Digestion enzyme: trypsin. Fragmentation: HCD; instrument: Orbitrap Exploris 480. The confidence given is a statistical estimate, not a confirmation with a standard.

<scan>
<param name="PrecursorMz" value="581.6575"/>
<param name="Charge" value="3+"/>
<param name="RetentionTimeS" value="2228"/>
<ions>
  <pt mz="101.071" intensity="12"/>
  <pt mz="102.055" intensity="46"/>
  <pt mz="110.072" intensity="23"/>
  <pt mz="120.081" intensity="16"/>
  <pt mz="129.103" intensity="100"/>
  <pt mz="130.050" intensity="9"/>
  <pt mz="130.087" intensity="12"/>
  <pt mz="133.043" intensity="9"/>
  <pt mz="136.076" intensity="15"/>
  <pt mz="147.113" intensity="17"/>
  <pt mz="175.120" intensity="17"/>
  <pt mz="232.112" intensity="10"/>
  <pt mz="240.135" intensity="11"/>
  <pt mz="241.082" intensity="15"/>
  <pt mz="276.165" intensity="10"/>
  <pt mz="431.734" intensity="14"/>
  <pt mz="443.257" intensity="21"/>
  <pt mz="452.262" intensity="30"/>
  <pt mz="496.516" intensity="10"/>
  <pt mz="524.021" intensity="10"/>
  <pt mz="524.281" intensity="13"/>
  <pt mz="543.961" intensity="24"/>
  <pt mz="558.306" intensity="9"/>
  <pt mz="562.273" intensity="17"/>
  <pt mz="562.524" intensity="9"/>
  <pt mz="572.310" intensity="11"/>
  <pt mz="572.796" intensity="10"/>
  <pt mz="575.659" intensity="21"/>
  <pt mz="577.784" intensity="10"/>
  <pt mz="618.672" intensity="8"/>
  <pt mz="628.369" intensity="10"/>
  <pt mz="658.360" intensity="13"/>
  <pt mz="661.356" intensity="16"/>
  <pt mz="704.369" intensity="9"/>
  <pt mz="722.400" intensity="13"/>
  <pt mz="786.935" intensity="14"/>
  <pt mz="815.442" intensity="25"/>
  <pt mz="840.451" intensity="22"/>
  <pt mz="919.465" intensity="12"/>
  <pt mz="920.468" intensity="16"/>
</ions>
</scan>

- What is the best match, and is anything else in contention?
  IGEKLSPDEKEKIEK [secure, 99%]

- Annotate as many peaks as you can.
  102.055 = imm. E, 129.103 = y(1)-H2O, 130.087 = y(1)-NH3, 147.113 = y(1), 443.257 = y(7)-H2O++, 452.262 = y(7)++, 543.961 = y(14)+++, 558.306 = y(9)++, 575.659 = p-H2O+++, 628.369 = b(6), 658.360 = y(11)++, 722.400 = y(12)++, 786.935 = y(13)++, 815.442 = y(14)++, 840.451 = b(8)